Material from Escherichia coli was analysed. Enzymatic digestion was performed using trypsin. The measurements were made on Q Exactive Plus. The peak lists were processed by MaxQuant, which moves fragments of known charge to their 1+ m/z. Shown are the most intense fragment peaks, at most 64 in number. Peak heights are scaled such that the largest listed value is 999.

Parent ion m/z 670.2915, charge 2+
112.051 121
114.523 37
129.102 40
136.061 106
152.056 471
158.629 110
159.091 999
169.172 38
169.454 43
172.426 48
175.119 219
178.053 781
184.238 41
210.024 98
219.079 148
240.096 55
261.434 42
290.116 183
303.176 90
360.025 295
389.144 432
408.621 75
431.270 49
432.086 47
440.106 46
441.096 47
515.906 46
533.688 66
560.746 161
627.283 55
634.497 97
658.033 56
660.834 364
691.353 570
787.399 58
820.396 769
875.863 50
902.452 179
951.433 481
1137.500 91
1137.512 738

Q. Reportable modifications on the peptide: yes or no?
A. No, none to report.

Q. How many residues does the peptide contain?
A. A total of 10 residues.

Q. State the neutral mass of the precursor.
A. 1338.568 Da; that is (m/z − 1.00728) times 2.

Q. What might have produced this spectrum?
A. SDWMEMEKQR, probability 99%

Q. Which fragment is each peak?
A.
159.091 immonium W
175.119 y(1)
303.176 y(2)
389.144 b(3)
431.270 y(3)
560.746 y(8)-NH3++
691.353 y(5)
820.396 y(6)
951.433 y(7)
1137.512 y(8)

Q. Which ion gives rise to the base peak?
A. The signal at m/z 159.091 corresponds to immonium W, namely the immonium ion of tryptophan.

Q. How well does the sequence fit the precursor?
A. The m/z should be 670.2921 in theory, so the error is -0.9 ppm.

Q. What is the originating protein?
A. Peptide chain release factor 3 (prfC, P0A7I6), residues 57 to 66.

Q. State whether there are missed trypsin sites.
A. The missed-cleavage count is 1, with no cut after K8.